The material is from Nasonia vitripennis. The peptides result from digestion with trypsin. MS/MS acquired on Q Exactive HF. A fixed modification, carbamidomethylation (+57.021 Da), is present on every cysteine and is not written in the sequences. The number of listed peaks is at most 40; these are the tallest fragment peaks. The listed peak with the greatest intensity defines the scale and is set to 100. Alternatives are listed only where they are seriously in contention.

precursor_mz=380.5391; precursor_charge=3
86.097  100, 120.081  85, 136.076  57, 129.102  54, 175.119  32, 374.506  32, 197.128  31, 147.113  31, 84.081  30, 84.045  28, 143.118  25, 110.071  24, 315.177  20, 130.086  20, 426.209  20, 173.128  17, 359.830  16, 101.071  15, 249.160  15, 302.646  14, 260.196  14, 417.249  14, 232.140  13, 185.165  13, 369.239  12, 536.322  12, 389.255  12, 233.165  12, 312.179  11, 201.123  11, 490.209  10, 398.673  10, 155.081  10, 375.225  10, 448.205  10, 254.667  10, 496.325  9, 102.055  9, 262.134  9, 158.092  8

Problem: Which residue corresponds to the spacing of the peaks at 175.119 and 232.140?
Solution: The spacing comes out at 57.021. That corresponds to glycine (G), residue mass 57.021.

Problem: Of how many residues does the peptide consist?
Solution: Number of residues: 9.

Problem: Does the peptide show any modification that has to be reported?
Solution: Yes, it bears oxidation on M7.

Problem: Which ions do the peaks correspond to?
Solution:
86.10: L/I immonium
120.08: F immonium
175.12: y1
84.08: K-NH3 immonium
84.05: Q-NH3 immonium
315.18: y3-CH4SO
101.07: Q immonium
302.65: y5^2+
232.14: y2
536.32: b4
389.26: b3
490.21: y4-NH3
158.09: y1-NH3

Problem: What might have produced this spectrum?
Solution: FKLFPQM[+15.9949]GR (very high, 98%)

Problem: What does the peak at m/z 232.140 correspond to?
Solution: mz=232.140; ion=y2; description=the last 2 residues (GR), charge 1+

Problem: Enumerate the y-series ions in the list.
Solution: y1, y2 and y5.